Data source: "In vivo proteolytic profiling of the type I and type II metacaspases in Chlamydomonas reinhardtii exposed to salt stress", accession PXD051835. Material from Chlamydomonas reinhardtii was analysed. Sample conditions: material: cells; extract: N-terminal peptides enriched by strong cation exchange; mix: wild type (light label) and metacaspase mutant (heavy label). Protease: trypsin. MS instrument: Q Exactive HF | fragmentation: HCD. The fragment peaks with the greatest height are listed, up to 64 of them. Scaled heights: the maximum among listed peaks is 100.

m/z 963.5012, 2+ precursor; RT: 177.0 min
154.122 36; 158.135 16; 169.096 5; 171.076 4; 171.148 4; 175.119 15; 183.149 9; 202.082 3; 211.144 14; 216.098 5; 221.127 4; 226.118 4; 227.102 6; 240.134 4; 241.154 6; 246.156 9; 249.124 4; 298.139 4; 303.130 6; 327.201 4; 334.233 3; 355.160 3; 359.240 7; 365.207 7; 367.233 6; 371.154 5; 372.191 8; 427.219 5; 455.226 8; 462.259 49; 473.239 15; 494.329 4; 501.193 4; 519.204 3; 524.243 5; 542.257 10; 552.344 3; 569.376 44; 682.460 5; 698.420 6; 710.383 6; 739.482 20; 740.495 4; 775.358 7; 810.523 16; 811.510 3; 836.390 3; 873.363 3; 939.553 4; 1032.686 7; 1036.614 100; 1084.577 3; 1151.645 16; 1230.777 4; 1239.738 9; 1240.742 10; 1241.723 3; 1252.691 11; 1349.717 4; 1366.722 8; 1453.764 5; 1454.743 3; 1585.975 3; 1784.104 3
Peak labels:
  175.12 y(1)
  246.16 y(2)
  359.24 y(3)
  569.38 y(5)
  682.46 y(6)
  739.48 y(7)
  810.52 y(8)
  939.55 y(9)
  1036.61 y(10)
  1151.65 y(11)
  1252.69 y(12)
  1366.72 y(13)
  1453.76 y(14)
  372.19 b(3)
  473.24 b(4)
  775.36 b(7)
  552.34 y(5)-NH3
  455.23 b(4)-H2O
  542.26 b(5)-H2O
  873.36 b(8)-NH3
  183.15 LP-CO internal
  202.08 SN internal
  211.14 LP internal
  216.10 NT internal
  221.13 FT-CO internal
  227.10 PE internal
  249.12 FT internal
  298.14 PEA internal
  303.13 TSN internal
  355.16 PEAG internal
Potential peptides:
#1 [Gln->pyro-Glu]-QLFTSNTDPEAGLPLLAR - 99%
Mods: cyclisation to pyroglutamate on the N-terminus | Theoretical neutral mass: 1924.9894 Da | Error: -0.8 ppm | Intensity explained: 60% | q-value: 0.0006 | Species: Chlamydomonas reinhardtii | Measured neutral mass: 1924.988 Da